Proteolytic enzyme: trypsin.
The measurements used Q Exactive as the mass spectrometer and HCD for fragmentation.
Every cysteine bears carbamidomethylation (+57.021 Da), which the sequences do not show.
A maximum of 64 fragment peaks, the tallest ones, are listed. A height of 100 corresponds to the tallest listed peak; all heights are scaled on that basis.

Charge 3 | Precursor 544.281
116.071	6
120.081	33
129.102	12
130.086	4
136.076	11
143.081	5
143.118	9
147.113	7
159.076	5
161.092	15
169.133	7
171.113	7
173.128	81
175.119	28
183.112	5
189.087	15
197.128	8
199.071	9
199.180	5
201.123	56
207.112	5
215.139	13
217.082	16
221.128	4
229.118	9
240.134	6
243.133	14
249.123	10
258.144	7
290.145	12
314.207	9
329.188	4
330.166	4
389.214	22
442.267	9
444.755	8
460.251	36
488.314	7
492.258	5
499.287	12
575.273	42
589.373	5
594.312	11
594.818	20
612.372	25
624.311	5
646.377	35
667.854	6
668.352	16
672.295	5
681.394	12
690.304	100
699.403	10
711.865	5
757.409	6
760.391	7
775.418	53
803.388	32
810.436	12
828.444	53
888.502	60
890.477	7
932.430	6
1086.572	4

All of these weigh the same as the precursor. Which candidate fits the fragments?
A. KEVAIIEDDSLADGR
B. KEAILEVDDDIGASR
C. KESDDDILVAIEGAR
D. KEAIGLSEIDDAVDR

D - KEAIGLSEIDDAVDR.

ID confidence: very strong
Marked peaks:
mz,ion
690.304,y6
173.128,int(LS-CO)
201.123,int(LS)
828.444,b8
575.273,y5
460.251,y4
803.388,y7
175.119,y1
612.372,b6
389.214,y3
217.082,int(SE)
189.087,int(SE-CO)
243.133,int(EI)
215.139,int(EI-CO)
499.287,b5
810.436,b8-H2O
290.145,y2
681.394,b7-H2O
699.403,b7
143.118,int(IG-CO)
199.071,int(SE-H2O)
229.118,int(ID)
442.267,b4
258.144,b2
171.113,int(IG)
932.430,y8
240.134,b2-H2O
183.112,int(LS-H2O)
672.295,y6-H2O
330.166,int(LSE)